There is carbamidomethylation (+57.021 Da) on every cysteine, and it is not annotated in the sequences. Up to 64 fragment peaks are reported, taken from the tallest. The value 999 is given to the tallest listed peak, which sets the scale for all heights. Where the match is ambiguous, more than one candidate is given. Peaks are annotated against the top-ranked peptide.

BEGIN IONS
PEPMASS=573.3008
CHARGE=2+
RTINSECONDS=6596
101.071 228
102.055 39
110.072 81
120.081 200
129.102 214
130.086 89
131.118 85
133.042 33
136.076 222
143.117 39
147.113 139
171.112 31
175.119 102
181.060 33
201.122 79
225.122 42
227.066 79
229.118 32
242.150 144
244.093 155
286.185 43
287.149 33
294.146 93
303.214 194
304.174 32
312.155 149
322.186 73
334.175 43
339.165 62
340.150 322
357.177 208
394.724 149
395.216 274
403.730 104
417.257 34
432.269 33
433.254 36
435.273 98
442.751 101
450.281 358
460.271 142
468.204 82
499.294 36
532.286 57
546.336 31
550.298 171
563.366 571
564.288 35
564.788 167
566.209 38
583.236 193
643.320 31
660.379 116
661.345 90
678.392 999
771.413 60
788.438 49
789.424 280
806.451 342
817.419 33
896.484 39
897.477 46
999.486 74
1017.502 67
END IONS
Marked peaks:
- 147.113: y1
- 303.214: y2
- 450.281: y3
- 563.366: y4
- 678.392: y5
- 806.451: y6
- 403.730: y6^2+
- 460.271: y7^2+
- 227.066: b2
- 340.150: b3
- 468.204: b4
- 583.236: b5
- 999.486: b8
- 129.102: y1-18
- 130.086: y1-17
- 286.185: y2-17
- 432.269: y3-18
- 433.254: y3-17
- 546.336: y4-17
- 660.379: y5-18
- 788.438: y6-18
- 789.424: y6-17
- 394.724: y6-18^2+
- 395.216: y6-17^2+
- 566.209: b5-17
- 312.155: a3
- 564.788: p-17^2+
- 201.122: internal-DL-28
- 229.118: internal-DL
- 242.150: internal-LQ
- 244.093: internal-QD
- 304.174: internal-FR
- 357.177: internal-DLQ
- 417.257: internal-LFR
- 532.286: internal-DLFR
- 101.071: immonium Q
- 120.081: immonium F
Best hit: [Gln->pyro-Glu]-QDLQDLFRK
Match confidence: firm
PTMs: cyclisation to pyroglutamate on the N-terminus | Monoisotopic mass: 1144.5877 Da | Matched intensity: 78% | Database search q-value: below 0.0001 | Source protein: Carnitine O-palmitoyltransferase 1, muscle isoform (Cpt1b, Q924X2) | Protein's organism: Mus musculus

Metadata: The biological source of the sample is Mus musculus. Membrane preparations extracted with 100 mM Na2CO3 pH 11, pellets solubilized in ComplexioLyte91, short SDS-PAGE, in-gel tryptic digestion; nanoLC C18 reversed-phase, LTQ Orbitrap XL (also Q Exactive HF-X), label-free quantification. Proteolysis was carried out with trypsin.